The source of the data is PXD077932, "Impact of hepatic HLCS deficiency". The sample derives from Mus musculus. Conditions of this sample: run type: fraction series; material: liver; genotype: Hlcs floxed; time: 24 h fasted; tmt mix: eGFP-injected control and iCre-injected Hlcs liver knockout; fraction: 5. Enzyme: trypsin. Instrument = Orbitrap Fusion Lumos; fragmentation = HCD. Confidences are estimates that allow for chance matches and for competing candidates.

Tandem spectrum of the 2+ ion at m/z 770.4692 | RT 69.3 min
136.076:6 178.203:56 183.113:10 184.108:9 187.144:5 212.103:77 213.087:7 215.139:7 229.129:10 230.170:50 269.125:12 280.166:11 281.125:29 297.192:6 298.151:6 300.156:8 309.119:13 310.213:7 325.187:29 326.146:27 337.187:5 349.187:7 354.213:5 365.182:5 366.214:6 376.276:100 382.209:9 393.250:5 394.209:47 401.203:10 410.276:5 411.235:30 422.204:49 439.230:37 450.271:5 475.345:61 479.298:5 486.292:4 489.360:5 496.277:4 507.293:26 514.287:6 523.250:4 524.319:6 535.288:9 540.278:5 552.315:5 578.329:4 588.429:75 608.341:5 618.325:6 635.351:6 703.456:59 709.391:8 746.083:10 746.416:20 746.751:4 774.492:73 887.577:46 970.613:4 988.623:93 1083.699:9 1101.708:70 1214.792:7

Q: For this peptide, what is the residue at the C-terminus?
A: Lysine, i.e. K.

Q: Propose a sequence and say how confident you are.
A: GGPNIITLADIVK(+229.16) - very high, 99%

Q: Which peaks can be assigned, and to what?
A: y1 376.276; y2 475.345; y3 588.429; y4 703.456; y5 774.492; y6 887.577; y7 988.623; y8 1101.708; y9 1214.792; b3 212.103; b4 326.146; b5 439.230; b6 552.315; y7-H2O 970.613; y8-H2O 1083.699; b4-NH3 309.119; b5-NH3 422.204; b6-NH3 535.288; b7-H2O 635.351; a3 184.108; a4 298.151; a5 411.235; a6 524.319; internal IT-CO 187.144; internal IT 215.139; internal GPN 269.125; internal LAD 300.156; internal PNI 325.187; internal GPNI 382.209; internal TLAD 401.203; cleaved tag 230.170

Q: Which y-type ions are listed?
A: y1, y2, y3, y4, y5, y6, y7, y8 and y9.